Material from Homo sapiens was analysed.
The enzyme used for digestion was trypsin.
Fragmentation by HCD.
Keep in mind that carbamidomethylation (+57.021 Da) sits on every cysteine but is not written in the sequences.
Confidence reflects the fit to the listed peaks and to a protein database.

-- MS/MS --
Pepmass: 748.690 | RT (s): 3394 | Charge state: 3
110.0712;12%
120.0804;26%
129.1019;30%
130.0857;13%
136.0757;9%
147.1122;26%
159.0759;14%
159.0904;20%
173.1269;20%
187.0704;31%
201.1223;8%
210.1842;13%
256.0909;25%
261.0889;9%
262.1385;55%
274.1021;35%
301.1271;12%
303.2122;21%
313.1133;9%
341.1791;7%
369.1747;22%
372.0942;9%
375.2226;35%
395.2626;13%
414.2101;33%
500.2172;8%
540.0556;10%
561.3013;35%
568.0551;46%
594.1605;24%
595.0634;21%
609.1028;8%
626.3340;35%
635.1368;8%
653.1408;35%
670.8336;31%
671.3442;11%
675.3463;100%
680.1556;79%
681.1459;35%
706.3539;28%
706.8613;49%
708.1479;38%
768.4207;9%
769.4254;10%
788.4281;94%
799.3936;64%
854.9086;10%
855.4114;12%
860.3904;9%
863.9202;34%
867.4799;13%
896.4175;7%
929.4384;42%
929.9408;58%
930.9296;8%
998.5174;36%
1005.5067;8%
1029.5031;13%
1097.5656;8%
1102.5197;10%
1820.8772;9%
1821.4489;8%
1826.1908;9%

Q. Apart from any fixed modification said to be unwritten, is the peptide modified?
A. None to report.

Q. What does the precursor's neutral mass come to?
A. Evaluating 3 × (m/z − 1.00728) gives 2243.048 Da.

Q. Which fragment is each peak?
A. 147.11 (y1 +K) | 303.21 (y2 +R) | 626.33 (y5 +HAD) | 867.48 (y7 +QI) | 998.52 (y8 +M) | 670.83 (y11++ +ENV) | 706.35 (y12++ +A) | 799.39 (y13++ +W) | 863.92 (y14++ +E) | 929.44 (y15++ +M) | 1029.50 (y17++ +SL) | 187.07 (b2 +GE) | 274.10 (b3 +S) | 129.10 (y1-H2O) | 130.09 (y1-NH3) | 854.91 (y14-H2O++) | 855.41 (y14-NH3++) | 256.09 (b3-H2O) | 369.17 (b4-H2O) | 500.22 (b5-H2O) | 159.08 (a2) | 110.07 (imm. H) | 159.09 (imm. W) | 929.94 (y15++ isotope)

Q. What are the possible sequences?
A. GESLMEWAENVMQIHADRK
Reliability: 0.99

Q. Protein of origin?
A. E3 ubiquitin-protein ligase HECTD1 (HECTD1, Q9ULT8), residues 2138 to 2156.

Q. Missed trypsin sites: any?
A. 1: after R18.

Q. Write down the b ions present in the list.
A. b2 and b3.